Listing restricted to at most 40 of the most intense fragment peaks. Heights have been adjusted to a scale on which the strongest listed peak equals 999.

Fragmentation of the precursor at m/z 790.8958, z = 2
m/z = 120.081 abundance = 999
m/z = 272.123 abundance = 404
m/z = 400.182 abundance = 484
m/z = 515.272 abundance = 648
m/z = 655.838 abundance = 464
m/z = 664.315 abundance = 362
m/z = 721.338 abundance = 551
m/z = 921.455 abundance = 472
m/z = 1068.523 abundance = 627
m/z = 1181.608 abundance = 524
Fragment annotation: immonium F = 120.08; y4 = 515.27; y8 = 1068.52; y9 = 1181.61; b4 = 400.18; y7 = 921.46; b3 = 272.12
Top candidate: DGVQIFYKDWGPR (fairly high, 90%)
PTMs: none
Chemical formula: C74H105N19O20
Share of listed intensity explained: 75%
Stretches of unproven order: D1-V3, Y7-D9, W10-R13

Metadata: The digest was prepared with trypsin. The instrument used was Orbitrap Astral.